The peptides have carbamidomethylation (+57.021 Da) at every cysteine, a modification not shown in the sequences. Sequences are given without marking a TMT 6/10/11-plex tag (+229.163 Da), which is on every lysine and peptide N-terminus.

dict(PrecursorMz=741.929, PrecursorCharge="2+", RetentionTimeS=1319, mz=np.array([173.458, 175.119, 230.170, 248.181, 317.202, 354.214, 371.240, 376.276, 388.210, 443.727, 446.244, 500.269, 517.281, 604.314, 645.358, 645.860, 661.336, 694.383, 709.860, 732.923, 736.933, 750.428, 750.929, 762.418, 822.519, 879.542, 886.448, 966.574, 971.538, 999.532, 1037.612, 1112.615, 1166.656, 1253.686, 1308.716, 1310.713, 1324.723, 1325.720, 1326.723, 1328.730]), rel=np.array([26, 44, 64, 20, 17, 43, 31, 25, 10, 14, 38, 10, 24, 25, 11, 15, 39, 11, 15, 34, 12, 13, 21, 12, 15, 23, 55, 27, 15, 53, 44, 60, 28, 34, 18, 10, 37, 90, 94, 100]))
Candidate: SEASGPQLLPVR, probability 99%
Molecular formula: C62[13C]4H112N17[15N]O20 | Theoretical neutral mass: 1481.8405 Da | Backbone bonds with an ion: 9 of 11 | Protein's organism: Homo sapiens | Residues whose order the peaks leave open: P6-Q7, P10-V11
Fragment ions: y1 at 175.119, intact tag at 230.170, b1 at 317.202, y3-NH3 at 354.214, y3 at 371.240, b2 at 446.244, b3 at 517.281, b4 at 604.314, b5 at 661.336, precursor-H2O^2 at 732.923, y7 at 822.519, y8 at 879.542, b7 at 886.448, y9 at 966.574, a8 at 971.538, b8 at 999.532, y10 at 1037.612, b9 at 1112.615, y11 at 1166.656

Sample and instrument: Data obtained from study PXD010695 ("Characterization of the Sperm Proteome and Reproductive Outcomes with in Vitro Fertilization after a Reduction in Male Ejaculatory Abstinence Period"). Taxon: Homo sapiens. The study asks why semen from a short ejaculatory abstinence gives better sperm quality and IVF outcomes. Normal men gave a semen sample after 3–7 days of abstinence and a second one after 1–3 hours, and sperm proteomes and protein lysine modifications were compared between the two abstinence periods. Sample details: material: sperm from semen; clinical group: normal. enzyme=trypsin. These are HCD spectra acquired on Orbitrap Fusion.